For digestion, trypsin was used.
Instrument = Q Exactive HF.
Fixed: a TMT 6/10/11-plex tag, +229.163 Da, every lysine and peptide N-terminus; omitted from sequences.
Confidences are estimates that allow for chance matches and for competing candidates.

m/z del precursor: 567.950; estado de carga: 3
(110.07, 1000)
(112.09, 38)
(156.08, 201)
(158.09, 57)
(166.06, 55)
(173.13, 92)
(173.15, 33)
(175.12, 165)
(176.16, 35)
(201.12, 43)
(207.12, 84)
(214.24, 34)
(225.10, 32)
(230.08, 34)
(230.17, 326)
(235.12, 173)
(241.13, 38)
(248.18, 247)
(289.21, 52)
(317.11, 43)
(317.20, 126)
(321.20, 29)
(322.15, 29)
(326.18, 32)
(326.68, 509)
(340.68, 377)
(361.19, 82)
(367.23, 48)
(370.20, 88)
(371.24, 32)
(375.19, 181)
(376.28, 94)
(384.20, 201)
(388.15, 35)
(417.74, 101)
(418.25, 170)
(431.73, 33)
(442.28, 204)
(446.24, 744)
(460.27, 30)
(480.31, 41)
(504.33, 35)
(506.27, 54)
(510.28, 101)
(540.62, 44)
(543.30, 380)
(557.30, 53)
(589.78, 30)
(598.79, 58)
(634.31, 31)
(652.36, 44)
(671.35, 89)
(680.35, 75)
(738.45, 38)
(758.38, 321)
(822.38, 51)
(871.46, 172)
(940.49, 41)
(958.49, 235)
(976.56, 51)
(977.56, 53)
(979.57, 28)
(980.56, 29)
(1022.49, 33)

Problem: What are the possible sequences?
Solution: SEPHSLSNDALM[Oxidation]R
How sure: 99%
Other possibilities: none found

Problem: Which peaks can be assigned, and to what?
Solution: 110.07 imm. H, 112.09 imm. R-NH3, 158.09 y_1-NH3, 173.13 int. SL-CO, 175.12 y_1, 201.12 int. SL, 207.12 int. PH-CO, 225.10 int. HS, 230.08 int. ND, 230.17 whole tag, 235.12 int. PH, 289.21 a_1, 317.11 int. SND, 317.20 b_1, 322.15 y_2, 340.68 b_4²⁺, 371.24 y_3-CH4SO, 375.19 b_5-H2O²⁺, 384.20 b_5²⁺, 388.15 int. SNDA, 418.25 a_2, 431.73 b_6-H2O²⁺, 442.28 y_4-CH4SO, 446.24 b_2, 506.27 y_4, 543.30 b_3, 557.30 y_5-CH4SO, 589.78 b_9-H2O²⁺, 598.79 b_9²⁺, 634.31 b_10²⁺, 652.36 a_4, 671.35 y_6-CH4SO, 680.35 b_4, 758.38 y_7-CH4SO, 822.38 y_7, 871.46 y_8-CH4SO, 958.49 y_9-CH4SO, 1022.49 y_9

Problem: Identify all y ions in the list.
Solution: y1, y2, y4, y7 and y9.

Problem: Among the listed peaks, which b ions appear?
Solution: b1, b2, b3, b4, b5, b9 and b10.